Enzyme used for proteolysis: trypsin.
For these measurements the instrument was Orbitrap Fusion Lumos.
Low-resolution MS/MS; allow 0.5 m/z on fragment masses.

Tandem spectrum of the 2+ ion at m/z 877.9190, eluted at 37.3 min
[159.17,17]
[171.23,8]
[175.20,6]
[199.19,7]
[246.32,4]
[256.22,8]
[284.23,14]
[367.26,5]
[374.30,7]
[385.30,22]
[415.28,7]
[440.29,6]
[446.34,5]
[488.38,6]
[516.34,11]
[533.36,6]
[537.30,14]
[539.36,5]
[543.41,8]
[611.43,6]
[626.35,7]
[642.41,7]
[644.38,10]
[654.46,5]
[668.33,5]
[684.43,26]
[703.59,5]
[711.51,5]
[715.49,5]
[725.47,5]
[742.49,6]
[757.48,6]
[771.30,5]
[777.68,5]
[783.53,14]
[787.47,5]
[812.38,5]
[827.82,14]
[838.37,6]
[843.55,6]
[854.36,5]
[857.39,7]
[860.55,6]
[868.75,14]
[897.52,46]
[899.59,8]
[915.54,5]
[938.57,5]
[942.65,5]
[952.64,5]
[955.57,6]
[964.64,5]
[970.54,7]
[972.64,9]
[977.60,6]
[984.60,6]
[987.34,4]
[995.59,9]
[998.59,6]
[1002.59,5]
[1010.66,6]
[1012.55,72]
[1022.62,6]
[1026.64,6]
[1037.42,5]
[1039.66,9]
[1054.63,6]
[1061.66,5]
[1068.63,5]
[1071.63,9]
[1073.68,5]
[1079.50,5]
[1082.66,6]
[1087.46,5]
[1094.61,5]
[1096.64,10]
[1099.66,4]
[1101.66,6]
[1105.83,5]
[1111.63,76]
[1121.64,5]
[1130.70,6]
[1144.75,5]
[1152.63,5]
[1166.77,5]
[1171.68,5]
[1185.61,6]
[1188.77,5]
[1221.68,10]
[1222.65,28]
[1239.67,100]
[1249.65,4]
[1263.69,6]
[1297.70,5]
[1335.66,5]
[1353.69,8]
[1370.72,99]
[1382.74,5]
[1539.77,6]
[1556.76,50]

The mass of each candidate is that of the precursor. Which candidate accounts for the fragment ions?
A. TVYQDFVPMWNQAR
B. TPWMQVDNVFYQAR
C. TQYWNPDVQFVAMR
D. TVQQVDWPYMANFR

B, TPWMQVDNVFYQAR. b and y ions matched: 7 for A, 19 for B, 2 for C and 4 for D.

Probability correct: 99%
Fragment matches:
mz,ion
175.20,y1
246.32,y2
374.30,y3
537.30,y4
684.43,y5
783.53,y6
897.52,y7
1012.55,y8
1111.63,y9
1239.67,y10
1370.72,y11
1556.76,y12
827.82,y13^2
199.19,b2
385.30,b3
516.34,b4
644.38,b5
972.64,b8
1071.63,b9
995.59,y8-NH3
1094.61,y9-NH3
1221.68,y10-H2O
1222.65,y10-NH3
1539.77,y12-NH3
367.26,b3-H2O
626.35,b5-H2O
725.47,b6-H2O
955.57,b8-NH3
1054.63,b9-NH3
171.23,a2
488.38,a4
715.49,a6
1353.69,y11-NH3 or a11
868.75,prec-H2O^2
159.17,immonium W